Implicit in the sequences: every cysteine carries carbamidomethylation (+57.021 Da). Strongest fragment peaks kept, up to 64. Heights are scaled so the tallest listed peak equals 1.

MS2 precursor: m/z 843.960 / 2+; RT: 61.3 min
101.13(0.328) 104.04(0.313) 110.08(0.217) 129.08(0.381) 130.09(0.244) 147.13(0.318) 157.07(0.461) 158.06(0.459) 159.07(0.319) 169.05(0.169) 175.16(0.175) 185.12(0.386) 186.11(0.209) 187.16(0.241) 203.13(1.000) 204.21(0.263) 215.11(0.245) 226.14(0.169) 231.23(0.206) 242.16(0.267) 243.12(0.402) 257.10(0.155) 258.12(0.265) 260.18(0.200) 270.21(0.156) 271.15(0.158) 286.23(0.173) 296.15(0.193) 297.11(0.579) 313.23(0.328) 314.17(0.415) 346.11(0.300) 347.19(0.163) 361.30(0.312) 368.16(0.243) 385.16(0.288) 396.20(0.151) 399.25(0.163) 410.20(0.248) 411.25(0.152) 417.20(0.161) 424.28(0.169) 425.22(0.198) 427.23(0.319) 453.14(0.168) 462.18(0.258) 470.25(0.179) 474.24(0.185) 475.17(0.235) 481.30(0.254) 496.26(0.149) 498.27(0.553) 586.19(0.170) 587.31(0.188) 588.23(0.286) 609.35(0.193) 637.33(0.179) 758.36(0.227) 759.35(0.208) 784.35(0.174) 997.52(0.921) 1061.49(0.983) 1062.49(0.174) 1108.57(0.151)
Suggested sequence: ALQNAQPTEM[+15.9949]LLTLK
Est. probability: 0.99
Matched intensity: 35%; Cleavages seen: 10 of 14; Protein match: Uncharacterized protein (SPN3US_0219, G5DEW2); Position in protein: 66-80; Taxon: Salmonella phage; Precursor neutral mass: 1685.905 Da; Stretches of unproven order: A1-L2, P7-M10
Fragment ions: 147.13 [y1] | 260.18 [y2] | 361.30 [y3] | 474.24 [y4] | 587.31 [y5] | 1061.49 [y9] | 185.12 [b2] | 313.23 [b3] | 427.23 [b4] | 498.27 [b5] | 129.08 [y1-18] | 242.16 [y2-18] | 296.15 [b3-17] | 410.20 [b4-17] | 481.30 [b5-17] | 609.35 [b6-17] | 157.07 [a2] | 399.25 [a4] | 470.25 [a5] | 1062.49 [y9+i]

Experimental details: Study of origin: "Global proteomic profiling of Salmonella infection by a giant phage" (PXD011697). The specimen is from Salmonella phage SPN3US. The sample: material: cells; medium: M9CA medium with glucose. Digest: trypsin. For these measurements the instrument was Orbitrap Fusion Lumos. Fragment tolerance: 0.5 m/z.